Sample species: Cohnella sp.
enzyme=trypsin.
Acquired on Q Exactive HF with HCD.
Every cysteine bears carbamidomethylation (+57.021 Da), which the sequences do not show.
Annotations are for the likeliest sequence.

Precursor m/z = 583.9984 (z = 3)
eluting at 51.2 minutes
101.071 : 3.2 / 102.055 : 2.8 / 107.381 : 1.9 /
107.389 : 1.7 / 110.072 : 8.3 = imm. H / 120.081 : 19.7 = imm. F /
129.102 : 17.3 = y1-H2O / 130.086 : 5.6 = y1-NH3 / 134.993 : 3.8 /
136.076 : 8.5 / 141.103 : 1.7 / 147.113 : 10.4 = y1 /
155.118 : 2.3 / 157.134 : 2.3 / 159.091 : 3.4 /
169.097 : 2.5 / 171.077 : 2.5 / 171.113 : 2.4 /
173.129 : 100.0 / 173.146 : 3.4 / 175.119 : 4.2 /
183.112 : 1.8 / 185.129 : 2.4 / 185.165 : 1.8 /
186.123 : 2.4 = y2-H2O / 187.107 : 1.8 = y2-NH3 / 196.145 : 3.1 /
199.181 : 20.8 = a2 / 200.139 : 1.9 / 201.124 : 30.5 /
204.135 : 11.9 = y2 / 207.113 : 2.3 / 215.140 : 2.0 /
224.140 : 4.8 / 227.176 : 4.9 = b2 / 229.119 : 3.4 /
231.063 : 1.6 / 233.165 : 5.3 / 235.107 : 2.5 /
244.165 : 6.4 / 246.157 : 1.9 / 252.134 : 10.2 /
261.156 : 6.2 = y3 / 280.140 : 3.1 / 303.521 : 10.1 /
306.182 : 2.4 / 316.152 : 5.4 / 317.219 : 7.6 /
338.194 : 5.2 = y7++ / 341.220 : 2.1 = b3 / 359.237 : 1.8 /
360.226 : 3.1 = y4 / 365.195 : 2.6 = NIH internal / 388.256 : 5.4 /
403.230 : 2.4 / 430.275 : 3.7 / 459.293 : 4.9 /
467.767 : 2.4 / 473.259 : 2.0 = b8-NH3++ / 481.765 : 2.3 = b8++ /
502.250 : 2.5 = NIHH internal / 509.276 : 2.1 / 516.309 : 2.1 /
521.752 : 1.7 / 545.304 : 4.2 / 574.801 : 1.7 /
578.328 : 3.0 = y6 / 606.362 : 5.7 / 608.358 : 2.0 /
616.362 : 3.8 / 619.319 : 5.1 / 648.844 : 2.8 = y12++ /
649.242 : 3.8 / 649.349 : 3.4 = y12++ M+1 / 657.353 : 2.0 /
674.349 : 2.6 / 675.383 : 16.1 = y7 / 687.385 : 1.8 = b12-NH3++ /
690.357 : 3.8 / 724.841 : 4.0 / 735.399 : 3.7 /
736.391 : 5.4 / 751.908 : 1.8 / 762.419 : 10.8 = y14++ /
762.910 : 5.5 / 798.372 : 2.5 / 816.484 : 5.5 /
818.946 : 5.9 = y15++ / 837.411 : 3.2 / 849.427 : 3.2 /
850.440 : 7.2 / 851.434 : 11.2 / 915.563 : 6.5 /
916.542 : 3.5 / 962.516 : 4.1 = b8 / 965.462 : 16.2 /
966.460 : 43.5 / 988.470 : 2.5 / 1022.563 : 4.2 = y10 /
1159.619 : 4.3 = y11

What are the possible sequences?
* IINIHHSFLPAFVGGK (confidence 0.99)

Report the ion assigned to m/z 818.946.
The identity of the m/z 818.946 peak is y15++: the last 15 residues (INIHHSFLPAFVGGK), charge 2+.

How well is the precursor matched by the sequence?
Calculated m/z 583.9981 implies an error of +0.4 ppm.

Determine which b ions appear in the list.
b2, b3 and b8.

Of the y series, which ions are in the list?
y1, y2, y3, y4, y6, y7, y10, y11, y12, y14 and y15.